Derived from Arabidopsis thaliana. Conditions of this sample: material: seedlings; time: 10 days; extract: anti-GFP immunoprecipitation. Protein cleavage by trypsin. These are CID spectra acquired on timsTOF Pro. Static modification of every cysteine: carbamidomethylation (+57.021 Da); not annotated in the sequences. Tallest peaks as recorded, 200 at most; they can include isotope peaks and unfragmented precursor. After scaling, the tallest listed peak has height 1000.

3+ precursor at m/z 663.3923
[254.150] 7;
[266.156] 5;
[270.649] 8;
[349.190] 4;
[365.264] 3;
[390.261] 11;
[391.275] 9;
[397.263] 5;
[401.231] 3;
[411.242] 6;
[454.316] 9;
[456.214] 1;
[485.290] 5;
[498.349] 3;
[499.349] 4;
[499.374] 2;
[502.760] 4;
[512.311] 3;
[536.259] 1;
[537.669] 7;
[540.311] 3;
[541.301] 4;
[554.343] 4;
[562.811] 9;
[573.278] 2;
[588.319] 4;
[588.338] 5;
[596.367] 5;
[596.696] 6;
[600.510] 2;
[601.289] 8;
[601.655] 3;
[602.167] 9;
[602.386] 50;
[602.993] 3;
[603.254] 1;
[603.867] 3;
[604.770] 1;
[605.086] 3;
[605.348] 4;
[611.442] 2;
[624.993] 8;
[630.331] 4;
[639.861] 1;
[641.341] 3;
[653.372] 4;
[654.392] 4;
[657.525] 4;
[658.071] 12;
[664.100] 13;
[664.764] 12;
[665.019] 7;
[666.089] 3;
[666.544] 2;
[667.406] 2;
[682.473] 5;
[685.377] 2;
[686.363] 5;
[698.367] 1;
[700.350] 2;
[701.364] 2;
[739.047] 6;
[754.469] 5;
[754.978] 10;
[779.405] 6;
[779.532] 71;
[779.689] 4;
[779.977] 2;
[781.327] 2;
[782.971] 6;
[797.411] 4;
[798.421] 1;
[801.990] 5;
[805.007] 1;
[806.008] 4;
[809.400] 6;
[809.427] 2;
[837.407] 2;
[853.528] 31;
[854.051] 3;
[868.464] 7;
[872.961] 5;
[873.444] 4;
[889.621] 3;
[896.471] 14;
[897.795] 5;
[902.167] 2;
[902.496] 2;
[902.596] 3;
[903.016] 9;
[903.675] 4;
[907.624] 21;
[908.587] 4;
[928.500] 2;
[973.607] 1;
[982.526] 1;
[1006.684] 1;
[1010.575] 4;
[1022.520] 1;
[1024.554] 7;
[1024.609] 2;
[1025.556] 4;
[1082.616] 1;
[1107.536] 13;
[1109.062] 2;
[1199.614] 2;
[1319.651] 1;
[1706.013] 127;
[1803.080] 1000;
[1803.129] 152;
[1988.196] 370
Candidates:
- GKPPTPFEQVKPALPILR: 60%
- other: 40%
Measured neutral mass: 1987.155 Da
Labelled peaks:
390.261,y(7)++
454.316,y(8)++
498.349,y(4)
682.473,y(6)
837.407,b(8)-NH3
907.624,y(8)
1006.684,y(9)
1706.013,y(15)
1803.080,y(16)